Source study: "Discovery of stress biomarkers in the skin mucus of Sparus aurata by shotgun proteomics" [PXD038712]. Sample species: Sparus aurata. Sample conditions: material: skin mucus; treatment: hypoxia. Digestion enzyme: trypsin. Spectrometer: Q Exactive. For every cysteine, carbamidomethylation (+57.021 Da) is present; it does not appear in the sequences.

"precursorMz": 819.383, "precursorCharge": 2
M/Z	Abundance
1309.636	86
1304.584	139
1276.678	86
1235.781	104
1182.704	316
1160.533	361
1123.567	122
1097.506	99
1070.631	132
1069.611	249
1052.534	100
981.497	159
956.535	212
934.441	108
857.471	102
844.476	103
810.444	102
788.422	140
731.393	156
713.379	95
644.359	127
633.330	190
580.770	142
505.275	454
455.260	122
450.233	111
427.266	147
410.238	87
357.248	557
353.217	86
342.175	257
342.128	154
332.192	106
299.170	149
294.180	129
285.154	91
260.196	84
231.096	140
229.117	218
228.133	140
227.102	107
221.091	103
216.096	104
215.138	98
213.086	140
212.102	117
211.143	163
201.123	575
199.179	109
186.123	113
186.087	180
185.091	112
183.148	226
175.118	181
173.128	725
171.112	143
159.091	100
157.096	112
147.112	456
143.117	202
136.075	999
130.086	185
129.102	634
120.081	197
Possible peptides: {"GLYGSPEDWGAPNFK": "secure"}
Formula: C76H104N18O23; Monoisotopic mass: 1636.7522 Da; Source protein: Crystallin beta-gamma domain containing 1a (crybg1a, A0A671W128); Residues: 2328-2342; Species: Sparus aurata; Neutral mass: 1636.751 Da; Order not shown by the fragments: G1-L2, G4-S5, P6-E7, D8-W9, G10-A11, P12-N13
Peak identities: 120.081 -> imm(F); 129.102 -> y_1-H2O; 130.086 -> y_1-NH3; 136.075 -> imm(Y); 143.117 -> a_2; 147.112 -> y_1; 159.091 -> imm(W); 171.112 -> b_2; 294.180 -> y_2; 342.128 -> int. PED; 505.275 -> y_4; 580.770 -> y_10^2; 633.330 -> y_6; 934.441 -> y_8; 1160.533 -> y_10; 1304.584 -> y_12
Apparently also in the isolation window: GVQGIIIVNSEGIPIK, charge 2, m/z 818.98; its peaks: 157.096 -> b_2; 260.196 -> y_2; 285.154 -> b_3; 342.175 -> b_4; 357.248 -> y_3; 455.260 -> b_5; 857.471 -> y_8; 956.535 -> y_9; 1182.704 -> y_11